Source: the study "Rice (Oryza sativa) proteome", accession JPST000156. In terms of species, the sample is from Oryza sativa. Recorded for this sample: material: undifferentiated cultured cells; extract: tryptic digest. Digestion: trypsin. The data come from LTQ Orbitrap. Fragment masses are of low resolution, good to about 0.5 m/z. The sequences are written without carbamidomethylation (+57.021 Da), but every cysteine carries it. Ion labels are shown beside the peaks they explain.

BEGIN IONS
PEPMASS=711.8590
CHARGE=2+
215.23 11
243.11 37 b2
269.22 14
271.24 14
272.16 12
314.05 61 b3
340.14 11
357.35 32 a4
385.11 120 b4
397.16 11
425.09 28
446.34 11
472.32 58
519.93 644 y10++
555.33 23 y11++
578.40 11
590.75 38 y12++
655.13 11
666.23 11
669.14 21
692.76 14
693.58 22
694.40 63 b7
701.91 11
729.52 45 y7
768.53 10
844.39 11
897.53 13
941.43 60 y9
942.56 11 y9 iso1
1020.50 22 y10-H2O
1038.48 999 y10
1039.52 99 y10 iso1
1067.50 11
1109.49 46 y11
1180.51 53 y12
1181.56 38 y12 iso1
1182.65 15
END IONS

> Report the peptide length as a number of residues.
Residues: 14.

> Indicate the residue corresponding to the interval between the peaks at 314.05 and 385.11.
The gap comes to 71.06. The residue that fits is alanine (A), residue mass 71.04.

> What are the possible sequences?
  LEAAPPDPADDLAK (confidence 99%)

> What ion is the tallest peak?
The peak at m/z 1038.48 is the ion y10, which here means the last 10 residues (PPDPADDLAK), charge 1+.

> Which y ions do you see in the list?
y7, y9, y10, y11 and y12.